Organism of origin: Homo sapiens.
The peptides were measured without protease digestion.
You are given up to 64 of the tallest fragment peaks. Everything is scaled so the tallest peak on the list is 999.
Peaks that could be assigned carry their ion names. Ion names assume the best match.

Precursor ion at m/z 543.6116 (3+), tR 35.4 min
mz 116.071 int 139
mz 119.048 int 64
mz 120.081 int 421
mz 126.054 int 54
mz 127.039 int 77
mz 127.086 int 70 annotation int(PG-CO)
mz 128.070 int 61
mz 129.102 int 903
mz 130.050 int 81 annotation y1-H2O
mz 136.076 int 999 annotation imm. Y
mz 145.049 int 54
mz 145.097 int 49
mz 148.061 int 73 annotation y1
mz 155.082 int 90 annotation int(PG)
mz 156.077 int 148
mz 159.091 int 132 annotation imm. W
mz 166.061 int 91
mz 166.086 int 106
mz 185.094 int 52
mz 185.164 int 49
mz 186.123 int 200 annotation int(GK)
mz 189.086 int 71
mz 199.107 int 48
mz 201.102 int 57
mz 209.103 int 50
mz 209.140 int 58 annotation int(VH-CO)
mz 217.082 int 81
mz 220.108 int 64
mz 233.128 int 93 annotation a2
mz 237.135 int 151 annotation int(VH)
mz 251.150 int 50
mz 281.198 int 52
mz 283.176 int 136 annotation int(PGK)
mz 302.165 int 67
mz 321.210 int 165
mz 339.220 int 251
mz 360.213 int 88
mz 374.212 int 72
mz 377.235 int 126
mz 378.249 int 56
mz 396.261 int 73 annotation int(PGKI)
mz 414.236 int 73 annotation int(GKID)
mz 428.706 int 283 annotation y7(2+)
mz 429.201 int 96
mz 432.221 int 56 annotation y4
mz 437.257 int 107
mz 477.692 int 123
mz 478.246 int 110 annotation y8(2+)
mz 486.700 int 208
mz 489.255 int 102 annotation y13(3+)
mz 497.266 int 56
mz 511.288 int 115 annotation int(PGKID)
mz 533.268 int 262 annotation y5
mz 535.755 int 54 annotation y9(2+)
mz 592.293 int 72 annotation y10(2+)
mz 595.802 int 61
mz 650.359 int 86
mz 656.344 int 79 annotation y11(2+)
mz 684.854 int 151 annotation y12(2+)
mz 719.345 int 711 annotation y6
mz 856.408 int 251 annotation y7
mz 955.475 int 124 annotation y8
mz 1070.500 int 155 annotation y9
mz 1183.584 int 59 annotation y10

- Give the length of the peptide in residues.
  Residue count: 14.

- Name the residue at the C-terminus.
  E, glutamate.

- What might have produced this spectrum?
  YPGKIDVHWTRAGE
Assignment confidence: high, 99%